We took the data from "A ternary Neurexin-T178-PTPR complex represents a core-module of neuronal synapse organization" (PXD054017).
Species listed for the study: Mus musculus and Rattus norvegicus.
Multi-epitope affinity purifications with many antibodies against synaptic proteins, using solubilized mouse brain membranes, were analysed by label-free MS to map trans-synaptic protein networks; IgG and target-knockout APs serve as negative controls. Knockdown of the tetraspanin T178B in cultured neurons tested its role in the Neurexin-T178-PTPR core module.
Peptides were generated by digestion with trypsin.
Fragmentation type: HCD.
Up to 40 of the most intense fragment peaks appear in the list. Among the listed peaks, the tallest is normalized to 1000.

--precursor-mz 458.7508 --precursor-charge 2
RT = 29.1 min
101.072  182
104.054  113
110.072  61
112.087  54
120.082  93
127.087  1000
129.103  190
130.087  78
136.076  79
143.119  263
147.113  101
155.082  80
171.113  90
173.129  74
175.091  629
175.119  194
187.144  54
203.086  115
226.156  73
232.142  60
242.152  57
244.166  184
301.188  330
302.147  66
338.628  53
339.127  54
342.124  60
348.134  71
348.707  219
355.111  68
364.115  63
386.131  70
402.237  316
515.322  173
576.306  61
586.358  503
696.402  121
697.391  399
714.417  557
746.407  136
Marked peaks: {"147.11": "y1 +K", "244.17": "y2 +P", "301.19": "y3 +G", "402.24": "y4 +T", "515.32": "y5 +L", "586.36": "y6 +A", "714.42": "y7 +Q", "203.09": "b2 +AM", "129.10": "y1-18", "130.09": "y1-17", "226.16": "y2-18", "696.40": "y7-18", "697.39": "y7-17", "348.71": "y7-18(2+)", "175.09": "a2", "127.09": "internal GP-28", "155.08": "internal GP", "101.07": "imm Q", "104.05": "imm M"}
Best hit: AMQALTGPK, confident, 99%
Formula: C39H69N11O12S
Theoretical neutral mass: 915.4848 Da
Intensity explained: 75%
Backbone bonds with an ion: 7 of 8
Measured neutral mass: 915.487 Da